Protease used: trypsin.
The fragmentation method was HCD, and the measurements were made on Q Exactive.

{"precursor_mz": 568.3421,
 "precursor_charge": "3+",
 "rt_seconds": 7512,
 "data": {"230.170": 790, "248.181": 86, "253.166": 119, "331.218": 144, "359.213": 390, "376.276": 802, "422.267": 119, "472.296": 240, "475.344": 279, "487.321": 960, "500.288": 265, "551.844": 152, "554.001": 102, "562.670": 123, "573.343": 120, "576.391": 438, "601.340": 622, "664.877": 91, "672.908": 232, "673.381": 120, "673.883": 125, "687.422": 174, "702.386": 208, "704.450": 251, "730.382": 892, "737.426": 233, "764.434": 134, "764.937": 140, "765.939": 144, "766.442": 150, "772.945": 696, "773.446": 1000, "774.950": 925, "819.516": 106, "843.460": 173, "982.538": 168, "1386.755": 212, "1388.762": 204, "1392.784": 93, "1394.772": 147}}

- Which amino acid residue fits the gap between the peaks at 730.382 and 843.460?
  Taking the difference yields 113.078, in agreement with leucine or isoleucine (L/I), residue mass 113.084.

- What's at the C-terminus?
  Residue: lysine (K).

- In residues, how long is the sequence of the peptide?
  A total of 10 residues.

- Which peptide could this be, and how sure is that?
  (tmt)-ELEELRQTVK(tmt) - 0.99

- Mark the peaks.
  - intact tag, 230.170
- a1, 331.218
- b1, 359.213
- y1, 376.276
- y5-17^2, 422.267
- b2, 472.296
- y2, 475.344
- y6^2, 487.321
- b6^2, 500.288
- y7^2, 551.844
- p-17^3, 562.670
- a3, 573.343
- y3, 576.391
- b3, 601.340
- y9^2, 672.908
- y4-17, 687.422
- a4, 702.386
- y4, 704.450
- b4, 730.382
- b5, 843.460
- b6-17, 982.538

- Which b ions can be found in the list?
  b1, b2, b3, b4, b5 and b6.

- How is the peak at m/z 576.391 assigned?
  The peak at m/z 576.391 is y3: the last 3 residues (TVK), charge 1+.

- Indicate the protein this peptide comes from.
  Nuclear mitotic apparatus protein 1 (NUMA1, Q14980), residues 1079 to 1088.